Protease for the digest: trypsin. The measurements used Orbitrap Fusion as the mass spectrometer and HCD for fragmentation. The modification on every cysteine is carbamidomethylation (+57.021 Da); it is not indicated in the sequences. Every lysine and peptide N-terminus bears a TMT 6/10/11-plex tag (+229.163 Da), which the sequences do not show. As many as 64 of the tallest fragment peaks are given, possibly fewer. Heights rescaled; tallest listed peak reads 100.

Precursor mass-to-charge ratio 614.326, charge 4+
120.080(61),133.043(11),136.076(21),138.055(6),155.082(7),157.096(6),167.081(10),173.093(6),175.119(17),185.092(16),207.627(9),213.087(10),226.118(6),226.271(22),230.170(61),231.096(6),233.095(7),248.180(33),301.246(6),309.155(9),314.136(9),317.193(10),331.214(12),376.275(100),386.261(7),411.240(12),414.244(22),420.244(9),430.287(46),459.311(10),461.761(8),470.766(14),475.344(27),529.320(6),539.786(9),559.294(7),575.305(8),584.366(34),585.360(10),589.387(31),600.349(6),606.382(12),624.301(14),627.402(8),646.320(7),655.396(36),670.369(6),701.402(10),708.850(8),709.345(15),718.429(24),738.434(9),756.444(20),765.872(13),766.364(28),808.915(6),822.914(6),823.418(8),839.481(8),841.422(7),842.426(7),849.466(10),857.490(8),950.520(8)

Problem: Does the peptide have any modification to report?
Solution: No modification to report.

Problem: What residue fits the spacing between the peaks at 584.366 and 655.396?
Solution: A difference of 71.030 is observed; it matches alanine (A), residue mass 71.037.

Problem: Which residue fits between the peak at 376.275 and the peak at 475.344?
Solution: gap=99.069; residue=valine (V); residue mass=99.068

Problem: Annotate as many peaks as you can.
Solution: 376.28 = y1 +K, 475.34 = y2 +V, 589.39 = y3 +N, 718.43 = y4 +E, 849.47 = y5 +M, 950.52 = y6 +T, 331.21 = b1 +T, 430.29 = b2 +V, 584.37 = b4 +PG, 655.40 = b5 +A, 756.44 = b6 +T, 857.49 = b7 +T, 701.40 = y4-NH3, 738.43 = b6-H2O, 839.48 = b7-H2O, 627.40 = a5, 226.12 = internal PGA, 230.17 = intact tag

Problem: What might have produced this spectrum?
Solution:
  TVPGATTTSSAATETMENVK (99%)

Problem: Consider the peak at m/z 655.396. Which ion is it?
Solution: The annotation at m/z 655.396 is b5, which stands for the first 5 residues (TVPGA), charge 1+.

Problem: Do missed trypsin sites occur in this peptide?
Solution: None present.